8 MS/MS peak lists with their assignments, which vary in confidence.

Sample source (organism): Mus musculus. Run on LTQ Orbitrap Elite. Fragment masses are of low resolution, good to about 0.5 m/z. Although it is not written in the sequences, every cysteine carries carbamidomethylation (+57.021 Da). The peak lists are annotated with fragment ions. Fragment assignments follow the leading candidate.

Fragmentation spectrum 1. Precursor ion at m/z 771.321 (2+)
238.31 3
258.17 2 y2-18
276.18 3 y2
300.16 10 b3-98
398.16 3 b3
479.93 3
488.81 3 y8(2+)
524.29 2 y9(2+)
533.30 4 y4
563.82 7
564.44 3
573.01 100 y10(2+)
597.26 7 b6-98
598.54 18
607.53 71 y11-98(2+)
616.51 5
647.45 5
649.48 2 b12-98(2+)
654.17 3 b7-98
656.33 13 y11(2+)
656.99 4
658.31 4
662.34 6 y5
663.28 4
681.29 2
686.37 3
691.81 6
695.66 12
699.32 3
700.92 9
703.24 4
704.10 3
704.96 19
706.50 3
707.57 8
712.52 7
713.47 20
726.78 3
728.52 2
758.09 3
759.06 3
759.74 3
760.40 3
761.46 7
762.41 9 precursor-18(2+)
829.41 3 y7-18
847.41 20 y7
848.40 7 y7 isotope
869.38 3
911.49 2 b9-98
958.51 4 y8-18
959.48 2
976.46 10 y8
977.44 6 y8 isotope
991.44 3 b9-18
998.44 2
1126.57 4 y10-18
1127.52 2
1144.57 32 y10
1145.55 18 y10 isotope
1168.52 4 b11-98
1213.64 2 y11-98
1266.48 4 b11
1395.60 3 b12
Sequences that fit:
1) TES[+79.9663]PAEGKEQEEK	99%
Modifications: phosphorylation on S3; Formula: C59H97N16O30P; Cleavages seen: 9 of 12

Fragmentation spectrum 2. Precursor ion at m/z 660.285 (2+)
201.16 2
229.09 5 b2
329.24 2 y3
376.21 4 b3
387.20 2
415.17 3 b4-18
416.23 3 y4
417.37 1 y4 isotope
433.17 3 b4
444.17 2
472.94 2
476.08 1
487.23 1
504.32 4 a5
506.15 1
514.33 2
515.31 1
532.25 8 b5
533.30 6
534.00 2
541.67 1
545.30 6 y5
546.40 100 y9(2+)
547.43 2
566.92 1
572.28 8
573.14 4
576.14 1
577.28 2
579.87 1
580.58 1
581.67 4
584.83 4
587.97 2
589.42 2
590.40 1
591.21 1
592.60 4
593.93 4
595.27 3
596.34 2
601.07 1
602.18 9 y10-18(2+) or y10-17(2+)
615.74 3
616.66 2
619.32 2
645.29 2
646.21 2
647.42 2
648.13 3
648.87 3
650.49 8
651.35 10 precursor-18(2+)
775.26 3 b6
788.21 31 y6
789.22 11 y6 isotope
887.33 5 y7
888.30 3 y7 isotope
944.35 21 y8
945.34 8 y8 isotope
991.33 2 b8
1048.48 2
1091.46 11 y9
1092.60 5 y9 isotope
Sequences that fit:
1) VEFGVY[+79.9663]ESGPR	99%
Modifications: phosphorylation on Y6; Formula: C56H83N14O21P; Cleavages seen: 7 of 10

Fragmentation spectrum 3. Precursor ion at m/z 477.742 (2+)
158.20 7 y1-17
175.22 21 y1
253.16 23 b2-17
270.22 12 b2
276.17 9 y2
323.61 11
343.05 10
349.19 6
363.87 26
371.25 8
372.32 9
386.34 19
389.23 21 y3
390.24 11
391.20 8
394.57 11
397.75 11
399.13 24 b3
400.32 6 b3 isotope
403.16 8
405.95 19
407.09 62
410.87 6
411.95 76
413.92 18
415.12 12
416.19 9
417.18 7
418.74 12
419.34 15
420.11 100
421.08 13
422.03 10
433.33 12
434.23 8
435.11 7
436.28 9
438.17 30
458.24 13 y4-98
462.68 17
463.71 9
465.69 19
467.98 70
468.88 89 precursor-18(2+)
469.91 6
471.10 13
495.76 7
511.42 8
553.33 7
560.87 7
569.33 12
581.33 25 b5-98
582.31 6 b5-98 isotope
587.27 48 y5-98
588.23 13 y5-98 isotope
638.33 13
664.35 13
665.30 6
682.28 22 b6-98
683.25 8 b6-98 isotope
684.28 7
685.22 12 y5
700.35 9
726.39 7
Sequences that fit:
1) LRES[+79.9663]ITR	95%
Modifications: phosphorylation on S4; Formula: C36H68N13O15P; Cleavages seen: 5 of 6

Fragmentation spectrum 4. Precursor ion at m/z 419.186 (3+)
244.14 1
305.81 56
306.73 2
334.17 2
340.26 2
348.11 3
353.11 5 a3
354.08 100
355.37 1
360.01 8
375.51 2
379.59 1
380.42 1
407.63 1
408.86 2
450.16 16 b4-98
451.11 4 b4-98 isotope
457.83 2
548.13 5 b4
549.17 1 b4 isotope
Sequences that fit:
1) SRHS[+79.9663]PRLS[+79.9663]R	70%
2) S[+79.9663]RHSPRLS[+79.9663]R	15%
3) S[+79.9663]RHS[+79.9663]PRLSR	5%

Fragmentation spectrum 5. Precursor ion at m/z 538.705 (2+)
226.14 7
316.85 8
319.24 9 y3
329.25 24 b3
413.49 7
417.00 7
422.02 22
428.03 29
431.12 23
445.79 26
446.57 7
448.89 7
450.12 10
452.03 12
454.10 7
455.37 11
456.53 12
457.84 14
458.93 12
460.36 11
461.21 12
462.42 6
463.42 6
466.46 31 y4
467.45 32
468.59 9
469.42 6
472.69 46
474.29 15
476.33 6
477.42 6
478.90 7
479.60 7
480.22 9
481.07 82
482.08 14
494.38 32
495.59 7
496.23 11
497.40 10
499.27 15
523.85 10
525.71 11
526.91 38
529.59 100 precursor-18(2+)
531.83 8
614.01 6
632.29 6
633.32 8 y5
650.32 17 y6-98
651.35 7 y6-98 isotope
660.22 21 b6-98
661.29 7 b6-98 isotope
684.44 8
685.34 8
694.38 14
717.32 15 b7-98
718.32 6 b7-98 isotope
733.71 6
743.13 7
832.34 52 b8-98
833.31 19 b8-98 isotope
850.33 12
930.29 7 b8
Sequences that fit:
1) RGDDS[+79.9663]FGDK	99%
Modifications: phosphorylation on S5; Formula: C40H62N13O20P; Cleavages seen: 5 of 8

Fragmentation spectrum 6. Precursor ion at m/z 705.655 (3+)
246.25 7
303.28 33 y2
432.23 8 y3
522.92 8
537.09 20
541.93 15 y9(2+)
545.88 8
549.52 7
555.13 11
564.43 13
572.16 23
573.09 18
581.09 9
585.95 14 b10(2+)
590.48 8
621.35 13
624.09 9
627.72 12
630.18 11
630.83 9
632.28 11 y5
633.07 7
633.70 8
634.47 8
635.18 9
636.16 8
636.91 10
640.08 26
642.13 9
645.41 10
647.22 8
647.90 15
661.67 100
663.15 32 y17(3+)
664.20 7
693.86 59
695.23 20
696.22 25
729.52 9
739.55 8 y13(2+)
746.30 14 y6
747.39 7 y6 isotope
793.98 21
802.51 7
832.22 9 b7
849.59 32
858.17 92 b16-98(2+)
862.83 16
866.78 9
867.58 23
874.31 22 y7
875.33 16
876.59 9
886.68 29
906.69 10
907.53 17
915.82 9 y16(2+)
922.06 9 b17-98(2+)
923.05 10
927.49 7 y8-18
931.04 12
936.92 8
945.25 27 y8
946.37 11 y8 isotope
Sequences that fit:
1) KRSVS[+79.9663]HGSNHAQNAEEQR	40%
2) KRSVSHGS[+79.9663]NHAQNAEEQR	35%
3) KRS[+79.9663]VSHGSNHAQNAEEQR	20%

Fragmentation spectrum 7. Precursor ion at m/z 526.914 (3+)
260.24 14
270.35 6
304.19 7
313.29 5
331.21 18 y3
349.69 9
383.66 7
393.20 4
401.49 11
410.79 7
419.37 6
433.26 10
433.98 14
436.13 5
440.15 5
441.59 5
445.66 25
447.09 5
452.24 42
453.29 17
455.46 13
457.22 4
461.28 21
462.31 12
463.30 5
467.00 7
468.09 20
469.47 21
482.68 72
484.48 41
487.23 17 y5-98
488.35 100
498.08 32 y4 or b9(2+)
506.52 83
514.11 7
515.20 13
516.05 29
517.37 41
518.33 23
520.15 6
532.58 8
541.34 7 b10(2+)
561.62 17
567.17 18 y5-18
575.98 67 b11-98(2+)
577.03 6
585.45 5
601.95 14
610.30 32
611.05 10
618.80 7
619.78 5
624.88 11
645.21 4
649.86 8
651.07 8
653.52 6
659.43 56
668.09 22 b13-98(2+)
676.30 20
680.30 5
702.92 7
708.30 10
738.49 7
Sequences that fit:
1) RRPESAPAESS[+79.9663]PSK	85%
2) RRPESAPAES[+79.9663]SPSK	15%
Modifications: phosphorylation on S11; Formula: C61H104N21O26P; Cleavages seen: 2 of 13

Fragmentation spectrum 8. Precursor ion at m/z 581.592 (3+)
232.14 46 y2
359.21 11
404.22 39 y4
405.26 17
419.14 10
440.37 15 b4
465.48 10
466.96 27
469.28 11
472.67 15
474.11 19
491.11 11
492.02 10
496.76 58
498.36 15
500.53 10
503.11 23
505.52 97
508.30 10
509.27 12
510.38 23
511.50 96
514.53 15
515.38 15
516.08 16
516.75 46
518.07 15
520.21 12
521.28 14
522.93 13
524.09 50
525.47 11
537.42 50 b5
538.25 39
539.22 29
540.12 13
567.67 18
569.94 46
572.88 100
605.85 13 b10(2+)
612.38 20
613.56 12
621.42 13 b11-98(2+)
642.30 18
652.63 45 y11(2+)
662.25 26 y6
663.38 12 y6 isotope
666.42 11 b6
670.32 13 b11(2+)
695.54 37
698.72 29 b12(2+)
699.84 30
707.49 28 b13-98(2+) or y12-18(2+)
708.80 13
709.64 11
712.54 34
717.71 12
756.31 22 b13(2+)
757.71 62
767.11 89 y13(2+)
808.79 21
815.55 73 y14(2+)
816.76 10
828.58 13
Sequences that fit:
1) LPTKPET[+79.9663]SFEEGDGR	60%
2) LPTKPETS[+79.9663]FEEGDGR	40%